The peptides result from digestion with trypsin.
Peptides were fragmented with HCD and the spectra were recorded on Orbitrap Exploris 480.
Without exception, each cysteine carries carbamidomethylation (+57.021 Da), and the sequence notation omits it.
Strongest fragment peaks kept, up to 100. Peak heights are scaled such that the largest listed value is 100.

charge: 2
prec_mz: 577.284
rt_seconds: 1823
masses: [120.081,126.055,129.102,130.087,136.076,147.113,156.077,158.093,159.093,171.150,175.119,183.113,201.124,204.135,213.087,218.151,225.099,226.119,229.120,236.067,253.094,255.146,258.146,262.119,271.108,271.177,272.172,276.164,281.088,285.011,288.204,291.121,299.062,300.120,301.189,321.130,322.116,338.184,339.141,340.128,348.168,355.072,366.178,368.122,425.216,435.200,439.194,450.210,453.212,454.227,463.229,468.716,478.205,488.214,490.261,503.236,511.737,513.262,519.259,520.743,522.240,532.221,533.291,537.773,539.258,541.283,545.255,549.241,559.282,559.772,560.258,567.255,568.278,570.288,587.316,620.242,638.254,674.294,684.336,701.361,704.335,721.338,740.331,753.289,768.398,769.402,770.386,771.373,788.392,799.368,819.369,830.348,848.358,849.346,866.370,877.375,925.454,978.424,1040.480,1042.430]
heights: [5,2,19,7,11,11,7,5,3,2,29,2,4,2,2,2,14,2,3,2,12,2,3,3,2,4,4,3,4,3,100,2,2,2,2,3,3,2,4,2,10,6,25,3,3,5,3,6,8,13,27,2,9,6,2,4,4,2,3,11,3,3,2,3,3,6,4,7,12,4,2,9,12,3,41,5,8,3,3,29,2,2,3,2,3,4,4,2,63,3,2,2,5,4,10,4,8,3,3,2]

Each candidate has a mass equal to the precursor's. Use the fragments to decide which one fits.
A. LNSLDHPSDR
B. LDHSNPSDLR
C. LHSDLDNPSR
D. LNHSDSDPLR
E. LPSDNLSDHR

LDHSNPSDLR, labeled B. Series b and y, matched ions: 3 for A, 15 for B, 6 for C, 7 for D and 3 for E.

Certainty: confident, 99%
Fragment matches: 158.093 (y1-NH3) | 175.119 (y1) | 201.124 (a2) | 225.099 (int HS) | 229.120 (b2) | 253.094 (int DH) | 271.177 (y2-NH3) | 288.204 (y2) | 300.120 (int PSD) | 321.130 (int HSN-H2O) | 322.116 (int DHS-H2O) | 338.184 (a3) | 339.141 (int HSN) | 340.128 (int DHS) | 348.168 (b3-H2O) | 366.178 (b3) | 425.216 (a4) | 435.200 (b4-H2O) | 453.212 (b4) | 454.227 (y8-H2O²⁺) | 463.229 (y8²⁺) | 490.261 (y4) | 511.737 (y9-H2O²⁺) | 520.743 (y9²⁺) | 539.258 (a5) | 549.241 (b5-H2O) | 567.255 (b5) | 568.278 (parent-H2O²⁺) | 570.288 (y5-NH3) | 587.316 (y5) | 684.336 (y6-NH3) | 701.361 (y6) | 770.386 (y7-H2O) | 771.373 (y7-NH3) | 788.392 (y7) | 848.358 (b8-H2O) | 849.346 (b8-NH3) | 866.370 (b8) | 925.454 (y8) | 1040.480 (y9)